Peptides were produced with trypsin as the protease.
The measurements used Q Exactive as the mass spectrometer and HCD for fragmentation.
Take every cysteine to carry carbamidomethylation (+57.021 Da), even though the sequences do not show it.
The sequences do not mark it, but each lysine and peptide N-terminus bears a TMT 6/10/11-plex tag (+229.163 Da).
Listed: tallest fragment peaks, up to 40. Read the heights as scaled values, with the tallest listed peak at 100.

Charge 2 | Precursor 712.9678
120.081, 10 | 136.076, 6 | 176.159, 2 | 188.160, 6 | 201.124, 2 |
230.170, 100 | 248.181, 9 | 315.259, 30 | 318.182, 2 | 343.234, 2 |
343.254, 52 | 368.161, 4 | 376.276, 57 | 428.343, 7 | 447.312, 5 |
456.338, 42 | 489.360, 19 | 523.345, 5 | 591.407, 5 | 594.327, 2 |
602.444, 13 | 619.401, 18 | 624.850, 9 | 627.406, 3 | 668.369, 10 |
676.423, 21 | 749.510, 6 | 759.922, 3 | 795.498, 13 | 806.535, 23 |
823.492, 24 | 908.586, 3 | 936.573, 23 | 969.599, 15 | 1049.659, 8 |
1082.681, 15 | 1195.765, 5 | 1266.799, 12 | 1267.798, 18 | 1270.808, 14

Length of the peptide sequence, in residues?
Peptide length = 8 residues.

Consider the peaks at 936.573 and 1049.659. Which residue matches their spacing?
With a residue mass of 113.084, leucine or isoleucine (L/I) matches the gap of 113.086.

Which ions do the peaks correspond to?
m/z 376.276: y1 +K
m/z 489.360: y2 +I
m/z 602.444: y3 +L
m/z 749.510: y4 +F
m/z 806.535: y5 +G
m/z 969.599: y6 +Y
m/z 1082.681: y7 +L
m/z 343.254: b1 +L
m/z 456.338: b2 +L
m/z 619.401: b3 +Y
m/z 676.423: b4 +G
m/z 823.492: b5 +F
m/z 936.573: b6 +L
m/z 1049.659: b7 +I
m/z 315.259: a1
m/z 428.343: a2
m/z 591.407: a3
m/z 795.498: a5
m/z 908.586: a6
m/z 318.182: internal-GFL
m/z 368.161: internal-YGF
m/z 120.081: immonium F
m/z 136.076: immonium Y
m/z 230.170: cleaved tag

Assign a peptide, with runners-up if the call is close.
* LLYGFLIK 99%